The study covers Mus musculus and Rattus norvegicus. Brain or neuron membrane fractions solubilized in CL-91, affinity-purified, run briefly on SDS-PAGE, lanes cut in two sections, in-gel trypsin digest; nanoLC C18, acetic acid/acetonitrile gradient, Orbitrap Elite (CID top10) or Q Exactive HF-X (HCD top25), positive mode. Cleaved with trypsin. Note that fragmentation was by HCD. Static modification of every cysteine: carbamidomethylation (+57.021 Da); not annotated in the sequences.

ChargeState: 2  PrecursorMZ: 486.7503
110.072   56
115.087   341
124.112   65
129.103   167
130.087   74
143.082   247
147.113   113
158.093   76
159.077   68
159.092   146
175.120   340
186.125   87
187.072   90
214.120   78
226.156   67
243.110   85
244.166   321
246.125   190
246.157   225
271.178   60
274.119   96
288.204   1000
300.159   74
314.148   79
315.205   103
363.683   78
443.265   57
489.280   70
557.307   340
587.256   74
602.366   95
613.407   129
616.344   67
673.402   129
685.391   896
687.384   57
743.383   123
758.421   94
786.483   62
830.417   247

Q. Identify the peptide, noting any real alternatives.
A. AASWNQAPK
Conf.: 99%

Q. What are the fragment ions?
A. 115.09 [a2], 557.31 [y5], 244.17 [y2], 143.08 [b2], 830.42 [y7], 129.10 [y1-H2O], 159.09 [imm. W], 743.38 [y6], 147.11 [y1], 315.21 [y3], 314.15 [int NQA], 363.68 [y6-NH3++], 130.09 [y1-NH3], 226.16 [y2-H2O], 443.27 [y4]

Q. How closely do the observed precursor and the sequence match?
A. The theoretical value, m/z 486.7485, yields a relative error of +3.7 ppm.

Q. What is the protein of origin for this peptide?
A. Synaptotagmin-13 (Syt13, Q9EQT6, Mus musculus), residues 153 to 161; number of other genes with the same peptide: 1.

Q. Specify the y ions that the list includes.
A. y1, y2, y3, y4, y5, y6 and y7.